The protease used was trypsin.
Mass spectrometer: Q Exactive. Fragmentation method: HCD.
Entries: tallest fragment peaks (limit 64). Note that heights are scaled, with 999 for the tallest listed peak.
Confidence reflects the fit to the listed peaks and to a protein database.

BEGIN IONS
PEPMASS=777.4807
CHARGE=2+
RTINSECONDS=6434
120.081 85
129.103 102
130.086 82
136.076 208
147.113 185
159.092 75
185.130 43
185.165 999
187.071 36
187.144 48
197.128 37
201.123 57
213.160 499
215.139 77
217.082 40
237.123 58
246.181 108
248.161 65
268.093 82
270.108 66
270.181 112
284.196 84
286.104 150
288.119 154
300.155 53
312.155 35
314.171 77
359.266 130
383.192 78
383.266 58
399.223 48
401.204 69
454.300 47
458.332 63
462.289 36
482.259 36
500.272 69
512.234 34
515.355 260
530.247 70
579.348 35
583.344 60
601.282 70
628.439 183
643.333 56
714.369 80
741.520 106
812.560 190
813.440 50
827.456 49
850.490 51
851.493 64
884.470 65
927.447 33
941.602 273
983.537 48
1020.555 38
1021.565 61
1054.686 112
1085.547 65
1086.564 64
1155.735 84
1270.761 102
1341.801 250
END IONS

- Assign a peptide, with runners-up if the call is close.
  VIADTLEALLGVIVK
P(correct): 99%
Alternative assignments: n/a

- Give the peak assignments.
  129.103 = y1-H2O | 130.086 = y1-NH3 | 147.113 = y1 | 185.130 = int. IA | 185.165 = a2 | 187.071 = int. AD | 187.144 = int. TL-CO | 197.128 = int. TL-H2O | 213.160 = b2 | 215.139 = int. TL | 217.082 = int. DT | 246.181 = y2 | 270.108 = int. ADT-H2O | 270.181 = int. LGV | 284.196 = b3 | 288.119 = int. ADT | 300.155 = int. IAD | 314.171 = int. LEA | 359.266 = y3 | 383.266 = int. LLGV | 399.223 = b4 | 401.204 = int. IADT | 458.332 = y4 | 482.259 = b5-H2O | 500.272 = b5 | 515.355 = y5 | 628.439 = y6 | 741.520 = y7 | 812.560 = y8 | 813.440 = b8 | 941.602 = y9 | 1054.686 = y10 | 1155.735 = y11 | 1270.761 = y12 | 1341.801 = y13